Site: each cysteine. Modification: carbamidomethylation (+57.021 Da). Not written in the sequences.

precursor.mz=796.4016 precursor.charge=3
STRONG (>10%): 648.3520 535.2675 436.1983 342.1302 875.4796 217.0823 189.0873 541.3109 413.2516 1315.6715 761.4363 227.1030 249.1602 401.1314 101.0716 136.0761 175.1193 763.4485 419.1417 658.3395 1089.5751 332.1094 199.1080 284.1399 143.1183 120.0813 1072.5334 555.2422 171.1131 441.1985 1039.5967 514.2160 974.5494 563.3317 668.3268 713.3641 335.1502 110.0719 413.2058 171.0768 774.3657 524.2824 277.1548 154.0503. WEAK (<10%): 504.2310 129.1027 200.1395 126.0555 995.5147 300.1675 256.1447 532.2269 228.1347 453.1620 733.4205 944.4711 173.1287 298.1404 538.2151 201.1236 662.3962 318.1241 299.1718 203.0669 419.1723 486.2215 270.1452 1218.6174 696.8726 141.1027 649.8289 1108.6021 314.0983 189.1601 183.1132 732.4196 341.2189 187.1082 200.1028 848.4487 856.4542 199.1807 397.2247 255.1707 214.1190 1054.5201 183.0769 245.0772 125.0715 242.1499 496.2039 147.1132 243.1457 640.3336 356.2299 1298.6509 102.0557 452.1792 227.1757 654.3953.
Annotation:
101.0716 → imm(Q)
102.0557 → imm(E)
143.1183 → int(GL-CO)
171.1131 → int(GL)
173.1287 → int(SI-CO)
175.1193 → y1
183.1132 → int(SI-H2O)
189.0873 → a2
199.1080 → int(PE-CO)
199.1807 → int(LL-CO)
200.1395 → int(NL-CO)
201.1236 → int(SI)
203.0669 → int(DS)
214.1190 → int(VN)
217.0823 → b2
227.1030 → int(PE)
227.1757 → int(LL)
228.1347 → int(NL)
242.1499 → int(LQ)
245.0772 → int(ED)
299.1718 → int(GLQ)
300.1675 → int(K[GG]G)
314.0983 → b3-H2O
318.1241 → y2-NH3
332.1094 → b3
335.1502 → y2
341.2189 → int(NLL)
342.1302 → int(PED)
356.2299 → int(IK[GG])
401.1314 → b4-H2O
413.2516 → int(IK[GG]G)
419.1417 → b4
419.1723 → y3-NH3
436.1983 → y3
441.1985 → int(PEDV)
504.2310 → a5
514.2160 → b5-H2O
532.2269 → b5
535.2675 → y4
541.3109 → int(K[GG]GLQ)
555.2422 → int(PEDVN)
648.3520 → y5
649.8289 → y11-NH3^2
658.3395 → y11^2
668.3268 → int(PEDVNL)
713.3641 → y12-H2O^2
761.4363 → y6
774.3657 → b6
875.4796 → y7
944.4711 → b8
974.5494 → y8
1054.5201 → b9-H2O
1072.5334 → b9
1089.5751 → y9
1218.6174 → y10
1298.6509 → y11-NH3
1315.6715 → y11
Likeliest peptide: SEDSIK[GG]GLQPEDVNLLVTCR (99%)
Formula: C99H167N29O37S; Monoisotopic mass: 2386.1798 Da; Error: +1.3 ppm; Cleavages seen: 17 of 19; Protein: Sodium/myo-inositol cotransporter (SLC5A3, P53794); Species: Homo sapiens; Precursor neutral mass: 2386.183 Da; Residues the ladder does not order: S1-E2, G7-L8

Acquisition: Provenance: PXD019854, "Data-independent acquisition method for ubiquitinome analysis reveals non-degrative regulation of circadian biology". Species of origin: Homo sapiens. Sample conditions: strain: U2OS; material: cells; treatment: MG132 (proteasome inhibitor); dose: 10 µM; time: 4 h; medium: DMEM with 10% fetal bovine serum; extract: diGly (K-ε-GG) antibody enrichment; fraction: pool P1. Peptides were produced with trypsin as the protease. MS/MS on Q Exactive, fragmentation by HCD.